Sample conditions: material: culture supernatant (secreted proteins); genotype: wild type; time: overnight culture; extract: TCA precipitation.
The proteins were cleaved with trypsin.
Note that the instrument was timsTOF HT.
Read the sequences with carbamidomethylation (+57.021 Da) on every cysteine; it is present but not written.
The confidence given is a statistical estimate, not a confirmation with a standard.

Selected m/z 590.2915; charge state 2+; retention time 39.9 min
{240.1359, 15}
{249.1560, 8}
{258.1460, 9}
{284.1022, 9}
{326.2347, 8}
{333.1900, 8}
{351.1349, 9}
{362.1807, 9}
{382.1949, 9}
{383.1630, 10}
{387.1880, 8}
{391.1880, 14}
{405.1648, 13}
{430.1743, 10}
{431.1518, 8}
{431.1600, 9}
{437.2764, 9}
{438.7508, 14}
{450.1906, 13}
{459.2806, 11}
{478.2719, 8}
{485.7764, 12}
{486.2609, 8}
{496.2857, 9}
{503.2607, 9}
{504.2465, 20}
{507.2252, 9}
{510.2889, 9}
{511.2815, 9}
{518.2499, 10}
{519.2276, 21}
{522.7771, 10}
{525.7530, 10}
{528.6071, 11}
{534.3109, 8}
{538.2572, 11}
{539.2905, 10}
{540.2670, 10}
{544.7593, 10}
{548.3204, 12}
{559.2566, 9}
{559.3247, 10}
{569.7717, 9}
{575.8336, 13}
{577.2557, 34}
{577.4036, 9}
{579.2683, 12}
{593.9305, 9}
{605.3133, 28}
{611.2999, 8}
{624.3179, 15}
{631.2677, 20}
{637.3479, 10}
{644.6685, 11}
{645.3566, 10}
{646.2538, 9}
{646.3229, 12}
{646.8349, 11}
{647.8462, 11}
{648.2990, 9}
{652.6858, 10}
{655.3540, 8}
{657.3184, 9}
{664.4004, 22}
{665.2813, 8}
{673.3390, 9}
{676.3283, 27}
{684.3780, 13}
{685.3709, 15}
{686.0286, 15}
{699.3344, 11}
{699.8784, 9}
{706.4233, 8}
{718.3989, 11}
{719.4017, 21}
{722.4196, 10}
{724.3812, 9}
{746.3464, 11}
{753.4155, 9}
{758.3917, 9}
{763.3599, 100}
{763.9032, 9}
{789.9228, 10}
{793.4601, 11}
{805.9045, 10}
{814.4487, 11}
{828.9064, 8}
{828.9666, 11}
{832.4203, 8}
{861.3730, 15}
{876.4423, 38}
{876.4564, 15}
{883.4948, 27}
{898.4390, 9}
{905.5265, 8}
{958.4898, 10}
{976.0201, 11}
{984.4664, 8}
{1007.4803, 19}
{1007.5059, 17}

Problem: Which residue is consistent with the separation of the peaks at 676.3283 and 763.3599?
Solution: Delta = 87.0316; match: serine (S) (residue mass 87.0320).

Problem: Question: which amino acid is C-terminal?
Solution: K (lysine).

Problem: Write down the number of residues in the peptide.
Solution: Its length is 10 residues.

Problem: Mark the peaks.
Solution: 258.15 -> y2-H2O, 431.15 -> int. WDE, 504.25 -> b5, 577.26 -> y4, 676.33 -> y5, 763.36 -> y6, 876.44 -> y7, 1007.48 -> y8

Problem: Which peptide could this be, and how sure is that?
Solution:
#1 ATMISVWDEK | 0.99

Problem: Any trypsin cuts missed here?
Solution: Missed sites: 0.

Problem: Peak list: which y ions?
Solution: y4, y5, y6, y7 and y8.

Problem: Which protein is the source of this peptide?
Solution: Gliding motility protein GldC (gldC, A0A3M7TDX5), residues 37 to 46.

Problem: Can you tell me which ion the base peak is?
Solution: For m/z 763.3599, the assignment is y6: the last 6 residues (SVWDEK), charge 1+.